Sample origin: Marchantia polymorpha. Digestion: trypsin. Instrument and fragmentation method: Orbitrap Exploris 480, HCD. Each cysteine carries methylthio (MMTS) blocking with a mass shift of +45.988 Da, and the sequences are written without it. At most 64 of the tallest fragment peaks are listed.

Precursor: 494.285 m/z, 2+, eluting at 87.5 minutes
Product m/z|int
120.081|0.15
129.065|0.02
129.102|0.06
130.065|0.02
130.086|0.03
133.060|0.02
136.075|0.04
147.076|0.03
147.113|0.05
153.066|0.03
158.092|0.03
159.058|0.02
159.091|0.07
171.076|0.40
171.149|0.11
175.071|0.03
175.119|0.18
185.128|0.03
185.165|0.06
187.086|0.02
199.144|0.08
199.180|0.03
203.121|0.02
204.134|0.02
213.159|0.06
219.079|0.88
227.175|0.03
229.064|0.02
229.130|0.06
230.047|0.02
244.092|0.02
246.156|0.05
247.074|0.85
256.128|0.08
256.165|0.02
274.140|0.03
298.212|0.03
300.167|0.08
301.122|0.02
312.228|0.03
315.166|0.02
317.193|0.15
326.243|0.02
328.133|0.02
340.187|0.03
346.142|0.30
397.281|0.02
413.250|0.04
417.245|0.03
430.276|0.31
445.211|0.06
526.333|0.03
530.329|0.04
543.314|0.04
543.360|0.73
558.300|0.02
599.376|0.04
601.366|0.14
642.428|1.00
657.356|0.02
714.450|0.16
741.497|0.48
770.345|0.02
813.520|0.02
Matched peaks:
ion	m/z
y1	175.119
y2	246.156
y3	317.193
y4	430.276
y5	543.360
y6	642.428
y7	741.497
b2	247.074
b3	346.142
b4	445.211
b5	558.300
y1-NH3	158.092
y2-NH3	229.130
y3-NH3	300.167
y4-NH3	413.250
y5-NH3	526.333
b2-H2O	229.064
b3-H2O	328.133
a2	219.079
VV-CO internal	171.149
LA internal	185.128
VL-CO internal	185.165
VV internal	199.144
LL-CO internal	199.180
VL internal	213.159
LL internal	227.175
LAA internal	256.165
LLA internal	298.212
VVL internal	312.228
VLL internal	326.243
VLLA internal	397.281
Putative peptide: DMVVLLAAR 99%
Modified residues: none; Elemental formula: C43H78N12O12S; Monoisotopic mass: 986.5583 Da; Matched intensity: 77%; Bonds covered: 7 of 8; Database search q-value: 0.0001; Measured neutral mass: 986.555 Da; Order not shown by the fragments: D1-M2